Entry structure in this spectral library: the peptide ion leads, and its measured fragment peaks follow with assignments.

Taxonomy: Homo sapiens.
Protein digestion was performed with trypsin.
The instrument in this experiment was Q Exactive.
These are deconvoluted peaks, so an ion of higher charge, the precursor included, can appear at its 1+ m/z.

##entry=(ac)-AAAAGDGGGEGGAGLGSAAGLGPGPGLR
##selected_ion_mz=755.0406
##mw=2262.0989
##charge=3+
ProductMz	Abundance	label
175.118	4	y1
185.091	55	b2
185.107	4
201.123	24
219.056	3
219.077	4
226.117	3
228.134	6	a3
229.117	34
244.822	3
249.027	3
256.128	73	b3
272.171	17
276.100	7
327.164	28	b4
328.186	3
360.191	3
439.227	4
442.279	5	y4
476.220	6
497.283	37
528.287	5
529.390	5
596.351	38	y6
641.351	10
653.372	77	y7
668.660	3
707.419	100
723.905	5
766.455	4	y8
794.448	79
823.475	58	y9
894.513	42	y10
907.536	41
936.050	4
965.547	13	y11
1052.573	6	y12
1054.575	14
1055.564	5
1109.600	70	y13
1118.632	20
1125.600	5
1182.623	53
1279.710	18	y15
1464.801	7	y18
1715.048	4
Chance of being right: 99%

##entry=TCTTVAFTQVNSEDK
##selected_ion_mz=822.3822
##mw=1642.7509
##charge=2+
ProductMz	Abundance	label
141.101	3
147.112	4	y1
159.077	3
159.091	4
173.128	5	internal TV-28
175.119	6
177.069	5	a2
185.091	7
201.123	8	internal TV
205.063	8	b2
213.087	4
215.139	3
215.945	3
217.083	3	internal SE
230.112	7	internal TQ
244.130	3	y2-18
262.139	8	y2
265.118	4
270.565	3
284.156	4
288.098	4	b3-18
327.109	3
345.124	4
350.824	4
371.138	15
373.168	4	y3-18
389.148	23	b4-18
407.160	4	b4
416.176	46
470.208	5
478.215	6	y4
488.218	7	b5-18
496.715	4
529.250	10
559.265	6
575.227	6	y5-17
587.257	5
591.386	4
592.255	19	y5
819.384	7	y7
860.443	16
920.425	35	y8
962.843	4
1000.558	7
1067.496	56	y9
1094.519	23
1138.531	100	y10
1140.548	7
1237.596	29	y11
1282.599	6
1339.683	5
Chance of being right: 99%

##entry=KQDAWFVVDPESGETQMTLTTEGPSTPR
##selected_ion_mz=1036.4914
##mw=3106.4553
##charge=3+
ProductMz	Abundance	label
145.060	3	internal SG
159.091	8	imm W
175.118	4	y1
187.143	4	internal TL-28
197.128	4	internal TL-18
199.107	8	internal TP
213.086	6	internal DP
215.136	4	internal TL
227.101	26	internal PE
230.113	5	internal TQ
272.170	29	y2
314.134	4	internal PES
326.170	5
328.114	5
411.220	5	internal VVDP
416.174	4	internal GETQ
443.222	5	b4
457.152	8
457.604	5
500.193	5	internal PESGE
556.220	8
557.299	25	y5
581.887	6
614.323	90	y6
629.302	11	b5
633.331	5
700.840	6	y13-18^2+
729.295	7
743.369	25	y7
776.368	24	b6
785.394	6
801.416	12
829.498	6
844.420	46	y8
847.456	6
858.415	7	b7-17
858.949	7
872.430	9
873.072	7
875.435	30	b7
900.422	6
901.469	9
945.458	100	y9
947.439	20
974.500	62	b8
1010.960	6
1031.079	17
1033.469	5
1058.554	32	y10
1059.536	19
1082.525	8
1089.531	93	b9
1133.851	6
1159.580	73	y11
1190.549	7
1290.627	40	y12
1403.667	9
1495.706	10
2471.750	6
2814.744	7
Chance of being right: 99%

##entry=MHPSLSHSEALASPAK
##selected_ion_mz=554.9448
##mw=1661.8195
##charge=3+
ProductMz	Abundance	label
147.112	5	y1
148.086	2
157.133	1
166.049	6
166.062	6
172.107	3
175.119	7
183.076	14
185.091	2
196.090	3
199.180	4
200.102	29
201.123	2	y2-17
215.139	1
218.149	3	y2
221.103	3
225.098	2
227.175	1
241.111	7	a2
252.079	9
259.093	2
265.117	4
269.105	35	b2
293.112	4
303.176	1
315.201	11	y3
363.165	3
374.214	14
385.209	1	y4-17
402.234	2	y4
422.153	4
433.738	1
473.274	4	y5
487.296	13
504.253	2
528.241	1
549.281	1	y11^2+
616.340	23
657.393	2	y7
699.390	1
727.370	2
745.382	32
764.399	1
786.441	2
809.377	3
817.440	4
833.406	6
873.463	9	y9
880.435	3
881.445	3
908.444	100
993.508	3
1010.520	5	y10
1018.490	7
1019.476	9
1062.512	1
1066.549	4
1073.489	2
1080.532	4	y11-17
1090.507	20
1097.559	3	y11
1297.667	4	y13
1376.713	8	y14-18
1394.721	42	y14
Chance of being right: 99%

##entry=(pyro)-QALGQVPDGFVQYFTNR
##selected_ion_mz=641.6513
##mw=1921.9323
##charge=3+
ProductMz	Abundance	label
175.119	14	y1
185.091	5	internal PD-28
186.087	14	internal GQ
213.087	28	internal PD
228.133	12	internal QV
268.166	11	a3
270.108	13	internal PDG
283.144	6
296.160	39	b3
299.172	32	internal LGQ
353.181	35	b4
370.206	12	internal ALGQ
371.171	14
389.182	14
390.207	17	y3
405.695	9	y6-18^2+
417.175	14	internal PDGF
424.795	7
481.239	46	b5
516.244	10	internal PDGFV
520.251	8	y4-17
537.277	55	y4
580.308	24	b6
652.259	8
672.322	17	y11^2+
700.342	94	y5
828.399	100	y6
927.464	15	y7
1131.558	15	y9
1265.704	49
1283.713	26
Chance of being right: 99%